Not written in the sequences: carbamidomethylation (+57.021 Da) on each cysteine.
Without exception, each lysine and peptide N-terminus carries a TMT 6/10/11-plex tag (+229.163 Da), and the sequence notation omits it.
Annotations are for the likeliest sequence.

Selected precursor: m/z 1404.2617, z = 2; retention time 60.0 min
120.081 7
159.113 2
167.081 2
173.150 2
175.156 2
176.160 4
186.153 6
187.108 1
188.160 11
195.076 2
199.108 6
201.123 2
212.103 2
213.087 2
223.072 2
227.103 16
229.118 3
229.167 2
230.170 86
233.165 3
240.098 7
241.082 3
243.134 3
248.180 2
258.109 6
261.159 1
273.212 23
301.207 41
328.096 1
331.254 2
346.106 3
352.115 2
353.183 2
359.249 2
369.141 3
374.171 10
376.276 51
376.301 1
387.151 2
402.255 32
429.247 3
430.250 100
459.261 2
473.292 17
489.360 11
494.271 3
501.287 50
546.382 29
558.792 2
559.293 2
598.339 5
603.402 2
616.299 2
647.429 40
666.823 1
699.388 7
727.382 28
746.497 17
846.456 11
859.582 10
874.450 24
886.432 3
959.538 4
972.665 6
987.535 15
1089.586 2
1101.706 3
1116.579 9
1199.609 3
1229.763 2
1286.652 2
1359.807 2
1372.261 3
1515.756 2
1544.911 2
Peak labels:
ion	m/z
y1	376.276
y2	489.360
y3	546.382
y4	647.429
y5	746.497
y6	859.582
y7	972.665
y8	1101.706
y9	1229.763
y12	1544.911
b1	301.207
b2	430.250
b3	501.287
b4	598.339
b5	727.382
b6	874.450
b7	987.535
b8	1116.579
y1-NH3	359.249
b9-CH4SO	1199.609
b10-CH4SO	1286.652
a1	273.212
a2	402.255
a3	473.292
a5	699.388
a6	846.456
a7	959.538
prec-CH4SO++	1372.261
internal-SV-CO	159.113
internal-SV	187.108
internal-PE-CO	199.108
internal-VT	201.123
internal-PE	227.103
internal-VE	229.118
internal-FI-CO	233.165
internal-EQ-H2O	240.098
internal-IE	243.134
internal-EQ	258.109
internal-FI	261.159
internal-EQE-H2O	369.141
internal-PEF	374.171
internal-EQE	387.151
internal-PEFIE	616.299
imm F	120.081
whole tag	230.170
Match: AEAPEFIEM(ox)SVEQEILVTGIK
Probability correct: 99%
Mods: oxidation on M9; Elemental formula: C120[13C]8H209N25[15N]2O40S; Precursor mass error: +0.3 ppm; Cleavages seen: 18 of 20; Taxon: Mus musculus; Cleavage: one end was not made by the enzyme; Residues the ladder does not order: S10-E12

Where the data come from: Sampled organism(s): Mus musculus. Recorded for this sample: strain: C57BL/6 background; material: tibialis anterior muscle; health: mixed: healthy and Duchenne muscular dystrophy models; time: 80 weeks of age; multiplexed genotypes: wild type, mdx, mdx52 (3 mice each); fraction: IEF fraction 18. Digestion enzyme: trypsin. Note that the data were acquired on Q Exactive with HCD fragmentation.